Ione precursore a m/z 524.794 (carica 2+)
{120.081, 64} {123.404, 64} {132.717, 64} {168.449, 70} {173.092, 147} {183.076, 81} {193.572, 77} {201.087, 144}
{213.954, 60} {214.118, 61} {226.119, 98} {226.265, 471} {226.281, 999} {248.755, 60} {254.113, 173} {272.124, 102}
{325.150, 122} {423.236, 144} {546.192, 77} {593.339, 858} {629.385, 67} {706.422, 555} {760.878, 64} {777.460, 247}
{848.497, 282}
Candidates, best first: {"EAAALGLFTR": "high, 99%"}
Modifications: none
Chemical formula: C47H77N13O14
Share of listed intensity explained: 58%
Bonds covered: 5 of 9
From protein: Elongation factor 3 (CHLRE_04g222700v5, A8ISZ1)
Protein positions: 872-881
Organism: Chlamydomonas reinhardtii
Neutral mass: 1047.573 Da
Order not fixed by the main ion series: E1-A2, G6-L7, F8-R10
Ion assignments: immonium F 120.08, a2 173.09, b2-H2O 183.08, b2 201.09, internal AAA 214.12, b3-H2O 254.11, b3 272.12, b4-H2O 325.15, y3 423.24, y5 593.34, y6 706.42, y7 777.46, y8 848.50

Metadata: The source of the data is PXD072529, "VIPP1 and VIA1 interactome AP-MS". Species listed for the study: Synechocystis sp. PCC 6803 and Chlamydomonas reinhardtii. The sample: extract: co-immunoprecipitation eluate, in-gel trypsin digest. Digestion of the proteins employed trypsin. Fragmentation type: HCD.